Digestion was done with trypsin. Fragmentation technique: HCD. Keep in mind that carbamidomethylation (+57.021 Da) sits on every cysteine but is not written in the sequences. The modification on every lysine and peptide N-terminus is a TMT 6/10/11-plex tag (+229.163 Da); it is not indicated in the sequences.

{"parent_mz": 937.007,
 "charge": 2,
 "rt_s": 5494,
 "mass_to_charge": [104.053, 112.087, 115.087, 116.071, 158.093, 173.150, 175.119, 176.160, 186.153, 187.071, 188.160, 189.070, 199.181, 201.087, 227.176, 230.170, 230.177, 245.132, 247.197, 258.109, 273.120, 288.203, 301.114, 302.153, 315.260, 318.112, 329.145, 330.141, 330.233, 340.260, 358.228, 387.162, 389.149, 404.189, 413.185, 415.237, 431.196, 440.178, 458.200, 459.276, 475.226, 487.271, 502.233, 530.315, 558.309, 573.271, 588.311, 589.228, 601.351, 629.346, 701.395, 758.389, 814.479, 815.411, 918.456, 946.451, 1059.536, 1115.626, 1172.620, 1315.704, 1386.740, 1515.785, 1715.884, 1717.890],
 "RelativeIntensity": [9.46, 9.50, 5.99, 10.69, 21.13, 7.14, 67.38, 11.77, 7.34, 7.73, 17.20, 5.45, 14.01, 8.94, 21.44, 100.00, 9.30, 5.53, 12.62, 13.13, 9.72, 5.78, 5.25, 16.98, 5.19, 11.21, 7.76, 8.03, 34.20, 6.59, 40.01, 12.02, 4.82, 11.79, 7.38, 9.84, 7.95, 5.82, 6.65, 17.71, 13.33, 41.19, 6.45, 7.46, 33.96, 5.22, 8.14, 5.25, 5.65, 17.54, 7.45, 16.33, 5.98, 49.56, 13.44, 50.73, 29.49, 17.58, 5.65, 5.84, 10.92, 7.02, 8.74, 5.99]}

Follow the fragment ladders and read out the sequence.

Neutral mass 1871.999 Da (precursor m/z 937.007, 2+).

Here is the y series, read from the C-terminus and starting from water plus a proton (19.018):
y1 175.119: +156.101 = R
y? 404.189: +229.070 = a gap that could be D + N
y? 475.226: +71.037 = A
y? 588.311: +113.085 = L/I
y? 701.395: +113.084 = L/I
y? 814.479: +113.084 = L/I
y? 1115.626: +301.147 = an unassigned stretch
y? 1315.704: +200.078 = a gap that could be A + E
y? 1386.740: +71.036 = A
y? 1515.785: +129.045 = E
From the final y ion to the full peptide (MH+): 357.22 = Q with the terminal +229.16

The b ladder begins at 1.007 (a proton) and is read from the N-terminus:
b1 358.228: +357.221 = Q with the terminal +229.16
b2 487.271: +129.043 = E
b3 558.309: +71.038 = A
b4 629.346: +71.037 = A
b5 758.389: +129.043 = E
b6 815.411: +57.022 = G
b7 946.451: +131.040 = M
b8 1059.536: +113.085 = L/I
b9 1172.620: +113.084 = L/I

These steps get as far as QEAAEGMLLLLA[229.070 Da]R, leaving the gaps open. Read L as L or I.

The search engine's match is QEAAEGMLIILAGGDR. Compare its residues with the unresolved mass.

229.070 = GGD (calculated 229.070)
Its calculated mass is 1871.998 Da, and the precursor gives 1871.999.

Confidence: 0.99
Ions assigned: 104.053 -> imm. M, 112.087 -> imm. R-NH3, 158.093 -> y1-NH3, 175.119 -> y1, 187.071 -> internal EG, 189.070 -> internal GM, 199.181 -> internal LI-CO, 201.087 -> internal EA, 227.176 -> internal LI, 230.170 -> cleaved tag, 245.132 -> internal ML, 258.109 -> internal AEG, 273.120 -> y2-NH3, 301.114 -> internal AGGD, 302.153 -> internal GML, 318.112 -> internal EGM, 329.145 -> internal AAEG, 330.141 -> y3-NH3, 330.233 -> a1, 340.260 -> internal LII, 358.228 -> b1, 387.162 -> y4-NH3, 389.149 -> internal AEGM, 404.189 -> y4, 415.237 -> internal GMLI, 431.196 -> internal EGML, 458.200 -> y5-NH3, 459.276 -> a2, 475.226 -> y5, 487.271 -> b2, 530.315 -> a3, 558.309 -> b3, 588.311 -> y6, 601.351 -> a4, 629.346 -> b4, 701.395 -> y7, 758.389 -> b5, 814.479 -> y8, 815.411 -> b6, 918.456 -> a7, 946.451 -> b7, 1059.536 -> b8, 1115.626 -> y11, 1172.620 -> b9, 1315.704 -> y13, 1386.740 -> y14, 1515.785 -> y15